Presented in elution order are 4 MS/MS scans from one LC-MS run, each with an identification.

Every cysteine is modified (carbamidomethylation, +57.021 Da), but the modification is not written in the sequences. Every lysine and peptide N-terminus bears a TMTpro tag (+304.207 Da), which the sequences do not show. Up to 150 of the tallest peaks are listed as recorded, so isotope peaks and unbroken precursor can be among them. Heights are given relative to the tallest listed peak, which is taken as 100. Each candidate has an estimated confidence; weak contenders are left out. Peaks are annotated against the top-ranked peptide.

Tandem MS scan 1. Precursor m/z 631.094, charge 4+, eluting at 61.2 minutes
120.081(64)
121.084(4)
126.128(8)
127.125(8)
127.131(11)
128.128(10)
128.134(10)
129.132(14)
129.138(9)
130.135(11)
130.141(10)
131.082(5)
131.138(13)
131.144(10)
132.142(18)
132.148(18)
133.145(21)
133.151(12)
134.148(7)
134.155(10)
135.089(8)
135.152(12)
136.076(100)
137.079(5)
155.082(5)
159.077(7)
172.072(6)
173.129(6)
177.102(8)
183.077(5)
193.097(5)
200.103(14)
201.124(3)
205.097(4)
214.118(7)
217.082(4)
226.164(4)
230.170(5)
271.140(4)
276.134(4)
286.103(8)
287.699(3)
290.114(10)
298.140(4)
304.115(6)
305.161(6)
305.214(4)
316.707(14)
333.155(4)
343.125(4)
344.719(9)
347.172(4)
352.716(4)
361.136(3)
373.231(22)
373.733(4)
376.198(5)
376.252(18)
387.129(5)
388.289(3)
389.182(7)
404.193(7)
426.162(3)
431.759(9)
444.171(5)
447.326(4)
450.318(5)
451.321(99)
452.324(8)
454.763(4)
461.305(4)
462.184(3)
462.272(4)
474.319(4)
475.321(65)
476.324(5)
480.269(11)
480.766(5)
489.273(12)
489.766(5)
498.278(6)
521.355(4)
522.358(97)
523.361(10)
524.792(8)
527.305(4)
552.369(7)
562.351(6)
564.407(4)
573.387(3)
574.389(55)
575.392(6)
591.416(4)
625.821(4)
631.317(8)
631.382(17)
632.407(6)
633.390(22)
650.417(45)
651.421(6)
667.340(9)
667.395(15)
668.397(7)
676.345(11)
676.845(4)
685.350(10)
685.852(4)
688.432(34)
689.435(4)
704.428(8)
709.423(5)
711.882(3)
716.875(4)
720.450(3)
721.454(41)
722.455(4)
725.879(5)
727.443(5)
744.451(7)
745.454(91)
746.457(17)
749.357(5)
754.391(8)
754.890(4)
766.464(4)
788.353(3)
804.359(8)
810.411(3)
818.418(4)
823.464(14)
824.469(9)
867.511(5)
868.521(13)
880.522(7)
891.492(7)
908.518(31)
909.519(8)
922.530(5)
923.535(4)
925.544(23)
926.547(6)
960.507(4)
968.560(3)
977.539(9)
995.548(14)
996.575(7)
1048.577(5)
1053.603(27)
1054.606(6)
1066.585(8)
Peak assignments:
m/z 136.076: Imm-Y
m/z 451.321: y1+
m/z 522.358: y2+
m/z 745.454: b5+
m/z 475.321: b2+
m/z 120.081: Imm-F
m/z 574.389: b3+
m/z 650.417: y3+
m/z 721.454: y4+
m/z 688.432: b4+
m/z 908.518: b6+
m/z 1053.603: y8+
m/z 925.544: y6+
m/z 633.390: y3-NH3+
m/z 133.145: tag reporter
m/z 132.142: tag reporter
m/z 132.148: tag reporter
m/z 376.252: b1+
m/z 746.457: b5+ 13C
m/z 995.548: b7+
m/z 200.103: AQ internal
m/z 129.132: tag reporter
m/z 868.521: y5+
m/z 131.138: tag reporter
m/z 133.151: tag reporter
m/z 135.152: tag reporter
m/z 130.135: tag reporter
m/z 127.131: tag reporter
m/z 128.128: tag reporter
m/z 134.155: tag reporter
m/z 523.361: y2+ 13C
m/z 131.144: tag reporter
m/z 128.134: tag reporter
m/z 130.141: tag reporter
m/z 129.138: tag reporter
m/z 977.539: b7-H2O+
m/z 1066.585: b8+
m/z 127.125: tag reporter
m/z 177.102: GF-CO internal
m/z 126.128: tag reporter
m/z 909.519: b6+ 13C
m/z 452.324: y1+ 13C
m/z 704.428: y4-NH3+
m/z 286.103: SDT-H2O internal
m/z 134.148: tag reporter
m/z 996.575: y7+
m/z 880.522: a6+
m/z 404.193: GFAQ internal
m/z 159.077: SA internal
m/z 214.118: VN internal
m/z 891.492: b6-NH3+
m/z 173.129: TV-CO internal
m/z 575.392: b3+ 13C
m/z 1054.606: y8+ 13C
m/z 172.072: NG internal
m/z 651.421: y3+ 13C
m/z 304.115: SDT internal
m/z 632.407: y3-H2O+
m/z 926.547: y6+ 13C
m/z 1048.577: b8-H2O+
m/z 727.443: b5-H2O+
m/z 137.079: Imm-Y 13C
m/z 476.324: b2+ 13C
m/z 131.082: SA-CO internal
m/z 205.097: GF internal
m/z 333.155: GAGF internal
m/z 121.084: Imm-F 13C
m/z 305.214: tag ion
m/z 527.305: y8++
m/z 276.134: AGF internal
m/z 722.455: y4+ 13C
m/z 271.140: VNG internal
m/z 347.172: FAQ internal
m/z 352.716: y4-NH3++
m/z 217.082: DT internal
m/z 454.763: y6-NH3++
m/z 689.435: b4+ 13C
m/z 447.326: a2+
m/z 226.164: y1++
m/z 361.136: SASD internal
m/z 201.124: TV internal
Peptide candidates: {"AVVNGYSASDTVGAGFAQAK": "firm, 99%"}
PTMs: only the fixed ones
Theoretical neutral mass: 2520.3469 Da
Share of listed intensity explained: 75%
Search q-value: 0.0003
Observed mass: 2520.347 Da
Order taken from the database: S9-V12

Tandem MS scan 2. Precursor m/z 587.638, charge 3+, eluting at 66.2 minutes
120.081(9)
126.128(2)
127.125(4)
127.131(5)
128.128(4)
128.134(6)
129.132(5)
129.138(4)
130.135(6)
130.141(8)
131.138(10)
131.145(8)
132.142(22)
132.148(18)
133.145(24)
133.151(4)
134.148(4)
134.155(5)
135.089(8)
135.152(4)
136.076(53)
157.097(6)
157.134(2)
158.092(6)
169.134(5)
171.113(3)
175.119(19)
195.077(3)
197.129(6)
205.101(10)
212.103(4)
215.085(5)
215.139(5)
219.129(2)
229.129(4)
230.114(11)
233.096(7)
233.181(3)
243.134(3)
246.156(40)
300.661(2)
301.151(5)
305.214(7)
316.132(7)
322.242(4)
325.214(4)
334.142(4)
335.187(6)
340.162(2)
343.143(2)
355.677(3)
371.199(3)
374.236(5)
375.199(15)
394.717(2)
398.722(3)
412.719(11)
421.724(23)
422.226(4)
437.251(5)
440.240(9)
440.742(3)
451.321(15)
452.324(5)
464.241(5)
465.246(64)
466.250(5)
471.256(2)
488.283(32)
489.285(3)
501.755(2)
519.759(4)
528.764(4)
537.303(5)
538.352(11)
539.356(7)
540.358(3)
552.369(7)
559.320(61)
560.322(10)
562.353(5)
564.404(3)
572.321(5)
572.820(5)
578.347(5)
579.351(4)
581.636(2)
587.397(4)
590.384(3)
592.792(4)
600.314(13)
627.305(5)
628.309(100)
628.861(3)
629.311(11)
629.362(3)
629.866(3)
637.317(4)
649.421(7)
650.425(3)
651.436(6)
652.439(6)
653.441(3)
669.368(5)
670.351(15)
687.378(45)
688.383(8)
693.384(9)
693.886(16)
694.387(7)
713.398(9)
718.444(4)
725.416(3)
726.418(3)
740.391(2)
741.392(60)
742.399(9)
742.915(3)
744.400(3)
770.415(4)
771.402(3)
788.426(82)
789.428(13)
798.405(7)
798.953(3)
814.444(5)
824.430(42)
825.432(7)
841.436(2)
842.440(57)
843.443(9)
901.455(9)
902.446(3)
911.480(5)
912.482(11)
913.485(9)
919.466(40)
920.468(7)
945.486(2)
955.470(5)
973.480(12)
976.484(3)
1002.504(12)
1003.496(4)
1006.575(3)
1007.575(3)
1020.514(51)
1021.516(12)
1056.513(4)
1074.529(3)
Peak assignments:
m/z 628.309: b2+
m/z 788.426: y7+
m/z 465.246: b1+
m/z 559.320: y5+
m/z 741.392: b3+
m/z 842.440: b4+
m/z 136.076: Imm-Y
m/z 1020.514: y9+
m/z 687.378: y6+
m/z 824.430: b4-H2O+
m/z 919.466: y8+
m/z 246.156: y2+
m/z 488.283: y4+
m/z 133.145: tag reporter
m/z 132.142: tag reporter
m/z 175.119: y1+
m/z 132.148: tag reporter
m/z 670.351: y6-NH3+
m/z 375.199: y3+
m/z 789.428: y7+ 13C
m/z 600.314: a2+
m/z 973.480: b5+
m/z 1002.504: y9-H2O+
m/z 1021.516: y9+ 13C
m/z 230.114: TQ internal
m/z 629.311: b2+ 13C
m/z 131.138: tag reporter
m/z 560.322: y5+ 13C
m/z 205.101: TM-CO internal
m/z 713.398: a3+
m/z 742.399: b3+ 13C
m/z 843.443: b4+ 13C
m/z 901.455: y8-H2O+
m/z 130.141: tag reporter
m/z 131.145: tag reporter
m/z 688.383: y6+ 13C
m/z 920.468: y8+ 13C
m/z 305.214: tag ion
m/z 233.096: TM internal
m/z 316.132: TMT-H2O internal
m/z 825.432: b4-H2O+ 13C
m/z 197.129: LT-H2O internal
m/z 158.092: y1-NH3+
m/z 128.134: tag reporter
m/z 335.187: y6-H2O++
m/z 130.135: tag reporter
m/z 215.139: LT internal
m/z 955.470: b5-H2O+
m/z 669.368: y6-H2O+
m/z 437.251: a1+
m/z 466.250: b1+ 13C
m/z 301.151: TQA internal
m/z 215.085: TM-H2O internal
m/z 134.155: tag reporter
m/z 127.131: tag reporter
m/z 129.132: tag reporter
m/z 814.444: a4+
m/z 1056.513: b6-H2O+
m/z 135.152: tag reporter
m/z 133.151: tag reporter
m/z 129.138: tag reporter
m/z 334.142: TMT internal
m/z 229.129: y2-NH3+
m/z 128.128: tag reporter
m/z 770.415: y7-H2O+
m/z 127.125: tag reporter
m/z 134.148: tag reporter
m/z 212.103: TQ-H2O internal
m/z 1074.529: b6+
m/z 489.285: y4+ 13C
m/z 902.446: y8-NH3+
m/z 243.134: LE internal
m/z 771.402: y7-NH3+
m/z 501.755: y9-H2O++
m/z 581.636: parent-H2O+++
m/z 126.128: tag reporter
m/z 471.256: y4-NH3+
m/z 945.486: a5+
m/z 394.717: y7++
Peptide candidates: {"CYLTMTQALEAR": "firm, 99%"}
PTMs: only the fixed ones
Theoretical neutral mass: 1759.8922 Da
Share of listed intensity explained: 77%
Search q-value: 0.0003
Observed mass: 1759.892 Da
Order taken from the database: none

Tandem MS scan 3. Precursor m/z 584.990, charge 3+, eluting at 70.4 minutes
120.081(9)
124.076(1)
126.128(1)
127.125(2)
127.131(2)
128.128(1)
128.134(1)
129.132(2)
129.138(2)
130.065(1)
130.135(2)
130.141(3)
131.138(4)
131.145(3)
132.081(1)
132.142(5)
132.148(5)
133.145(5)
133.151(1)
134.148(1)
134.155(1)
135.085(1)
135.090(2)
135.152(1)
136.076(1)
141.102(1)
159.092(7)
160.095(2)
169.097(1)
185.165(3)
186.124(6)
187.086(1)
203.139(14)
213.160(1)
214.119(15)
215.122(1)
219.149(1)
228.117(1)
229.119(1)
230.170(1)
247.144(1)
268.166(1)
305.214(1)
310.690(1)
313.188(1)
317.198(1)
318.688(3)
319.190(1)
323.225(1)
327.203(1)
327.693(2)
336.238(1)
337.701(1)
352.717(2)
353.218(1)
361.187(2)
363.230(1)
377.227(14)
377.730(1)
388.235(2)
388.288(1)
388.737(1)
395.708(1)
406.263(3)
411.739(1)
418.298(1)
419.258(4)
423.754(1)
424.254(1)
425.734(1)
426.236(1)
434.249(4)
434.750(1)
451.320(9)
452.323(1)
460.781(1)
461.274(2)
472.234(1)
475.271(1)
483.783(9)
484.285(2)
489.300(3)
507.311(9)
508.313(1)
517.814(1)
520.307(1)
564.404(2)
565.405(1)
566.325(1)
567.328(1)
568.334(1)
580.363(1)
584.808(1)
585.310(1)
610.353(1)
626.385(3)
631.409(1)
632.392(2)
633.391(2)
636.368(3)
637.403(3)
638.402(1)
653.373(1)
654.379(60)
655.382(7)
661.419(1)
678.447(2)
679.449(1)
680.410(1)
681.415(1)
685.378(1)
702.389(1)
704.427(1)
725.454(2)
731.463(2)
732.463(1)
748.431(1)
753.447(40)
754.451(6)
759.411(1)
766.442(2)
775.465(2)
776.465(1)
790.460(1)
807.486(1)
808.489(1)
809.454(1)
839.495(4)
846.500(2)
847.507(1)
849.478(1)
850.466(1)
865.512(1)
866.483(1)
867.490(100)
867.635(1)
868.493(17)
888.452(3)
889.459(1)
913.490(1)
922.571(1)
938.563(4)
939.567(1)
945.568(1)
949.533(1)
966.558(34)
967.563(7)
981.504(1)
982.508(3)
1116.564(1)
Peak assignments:
m/z 451.320: y1+
m/z 159.092: Imm-W
m/z 133.145: tag reporter
m/z 132.142: tag reporter
m/z 132.148: tag reporter
m/z 419.258: b1+
m/z 131.138: tag reporter
m/z 637.403: y2+
m/z 888.452: b5+
m/z 130.141: tag reporter
m/z 131.145: tag reporter
m/z 130.135: tag reporter
m/z 160.095: Imm-W 13C
m/z 129.132: tag reporter
m/z 127.131: tag reporter
m/z 766.442: y3+
m/z 129.138: tag reporter
m/z 127.125: tag reporter
m/z 128.134: tag reporter
m/z 128.128: tag reporter
m/z 305.214: tag ion
m/z 135.152: tag reporter
m/z 133.151: tag reporter
m/z 702.389: b3+
m/z 452.323: y1+ 13C
m/z 134.155: tag reporter
m/z 134.148: tag reporter
m/z 759.411: b4+
m/z 1116.564: b7+
m/z 126.128: tag reporter
m/z 889.459: b5+ 13C
m/z 310.690: y2-NH3++
m/z 748.431: y3-H2O+
m/z 865.512: y4+
m/z 638.402: y2+ 13C
Peptide candidates: {"NPWGEVEWK": "good, 90%"}
PTMs: only the fixed ones
Theoretical neutral mass: 1751.9492 Da
Share of listed intensity explained: 15%
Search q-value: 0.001
Observed mass: 1751.948 Da
Order taken from the database: P2-W3

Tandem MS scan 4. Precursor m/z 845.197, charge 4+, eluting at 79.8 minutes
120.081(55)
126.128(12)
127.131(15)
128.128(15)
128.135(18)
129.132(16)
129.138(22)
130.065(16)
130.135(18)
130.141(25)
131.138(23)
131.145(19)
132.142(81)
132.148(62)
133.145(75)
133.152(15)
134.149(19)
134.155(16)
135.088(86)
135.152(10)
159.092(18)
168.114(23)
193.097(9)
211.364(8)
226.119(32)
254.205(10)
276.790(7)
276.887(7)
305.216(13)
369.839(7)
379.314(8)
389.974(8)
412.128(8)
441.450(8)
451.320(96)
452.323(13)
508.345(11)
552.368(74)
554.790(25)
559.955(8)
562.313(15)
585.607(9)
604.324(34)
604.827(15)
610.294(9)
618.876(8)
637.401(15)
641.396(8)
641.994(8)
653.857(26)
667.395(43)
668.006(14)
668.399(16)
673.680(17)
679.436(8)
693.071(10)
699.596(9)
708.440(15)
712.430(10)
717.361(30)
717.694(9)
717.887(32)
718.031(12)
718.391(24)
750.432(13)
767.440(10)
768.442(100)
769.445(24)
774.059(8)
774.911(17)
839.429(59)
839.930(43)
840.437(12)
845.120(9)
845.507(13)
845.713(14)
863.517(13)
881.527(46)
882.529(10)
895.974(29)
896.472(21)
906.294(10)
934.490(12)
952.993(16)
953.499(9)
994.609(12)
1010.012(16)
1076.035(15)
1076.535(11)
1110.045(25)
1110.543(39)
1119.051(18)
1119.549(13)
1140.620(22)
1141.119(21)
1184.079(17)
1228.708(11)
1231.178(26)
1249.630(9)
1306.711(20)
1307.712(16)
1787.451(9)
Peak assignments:
m/z 768.442: y4+
m/z 451.320: y1+
m/z 132.142: tag reporter
m/z 133.145: tag reporter
m/z 552.368: y2+
m/z 132.148: tag reporter
m/z 839.429: b11++
m/z 120.081: Imm-F
m/z 881.527: y5+
m/z 667.395: y3+
m/z 839.930: b11++ 13C
m/z 1110.543: b16-NH3++
m/z 604.324: b7++
m/z 717.887: b9++
m/z 895.974: b12++
m/z 653.857: b8++
m/z 1110.045: b16-H2O++
m/z 554.790: b6++
m/z 130.141: tag reporter
m/z 769.445: y4+ 13C
m/z 718.391: b9++ 13C
m/z 131.138: tag reporter
m/z 129.138: tag reporter
m/z 896.472: b12++ 13C
m/z 1306.711: b8+
m/z 134.149: tag reporter
m/z 131.145: tag reporter
m/z 130.135: tag reporter
m/z 1119.051: b16++
m/z 128.135: tag reporter
m/z 1184.079: b17-NH3++
m/z 774.911: b10++
m/z 134.155: tag reporter
m/z 952.993: b13++
m/z 1307.712: b8+ 13C
m/z 129.132: tag reporter
m/z 1010.012: b14++
m/z 668.399: y3+ 13C
m/z 604.827: b7++ 13C
m/z 133.152: tag reporter
m/z 127.131: tag reporter
m/z 128.128: tag reporter
m/z 305.216: tag ion
m/z 1119.549: b16++ 13C
m/z 863.517: y5-H2O+
m/z 452.323: y1+ 13C
m/z 750.432: y4-H2O+
m/z 840.437: b11++ 13C2
m/z 994.609: y6+
m/z 126.128: tag reporter
m/z 1228.708: y8+
m/z 882.529: y5+ 13C
m/z 135.152: tag reporter
m/z 953.499: b13++ 13C
Peptide candidates: {"REEQNFVVQNEINNMSFLITDTK": "firm, 99%"}
PTMs: only the fixed ones
Theoretical neutral mass: 3376.7582 Da
Share of listed intensity explained: 70%
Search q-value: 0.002
Observed mass: 3376.759 Da
Order taken from the database: R1-F6

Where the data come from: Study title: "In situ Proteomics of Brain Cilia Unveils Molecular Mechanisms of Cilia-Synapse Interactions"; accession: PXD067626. The sample was sourced from Mus musculus. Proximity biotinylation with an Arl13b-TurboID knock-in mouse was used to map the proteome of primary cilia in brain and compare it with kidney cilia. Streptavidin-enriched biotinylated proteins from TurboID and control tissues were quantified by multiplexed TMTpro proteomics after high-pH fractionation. enzyme=trypsin. Fragment ions were generated by HCD.